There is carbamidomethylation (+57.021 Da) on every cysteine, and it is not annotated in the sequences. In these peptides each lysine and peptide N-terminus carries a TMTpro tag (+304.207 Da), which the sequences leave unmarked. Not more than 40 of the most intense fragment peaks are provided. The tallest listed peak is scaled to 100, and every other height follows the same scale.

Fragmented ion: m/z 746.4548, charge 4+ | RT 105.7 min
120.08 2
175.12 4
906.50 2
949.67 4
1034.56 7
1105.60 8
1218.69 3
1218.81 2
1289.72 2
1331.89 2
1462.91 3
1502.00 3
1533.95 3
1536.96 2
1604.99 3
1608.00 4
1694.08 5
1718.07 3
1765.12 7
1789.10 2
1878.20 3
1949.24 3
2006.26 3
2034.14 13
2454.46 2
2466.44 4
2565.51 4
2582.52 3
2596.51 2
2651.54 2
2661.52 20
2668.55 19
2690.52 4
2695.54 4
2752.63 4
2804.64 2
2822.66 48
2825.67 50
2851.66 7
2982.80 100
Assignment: no peptide assigned
Observed mass: 2981.790 Da

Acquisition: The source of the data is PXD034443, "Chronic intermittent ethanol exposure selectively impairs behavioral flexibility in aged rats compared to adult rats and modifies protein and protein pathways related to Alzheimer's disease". Sample: Rattus norvegicus. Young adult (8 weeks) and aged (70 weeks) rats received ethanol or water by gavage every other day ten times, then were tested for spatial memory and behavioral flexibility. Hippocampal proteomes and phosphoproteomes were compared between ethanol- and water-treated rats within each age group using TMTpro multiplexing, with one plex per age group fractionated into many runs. Sample details: material: hippocampus; time: aged (70 weeks old at start); tmt mix: ethanol gavage and water gavage rats; fraction: 15. The proteins underwent trypsin digestion. The mass spectrometer was Q Exactive HF.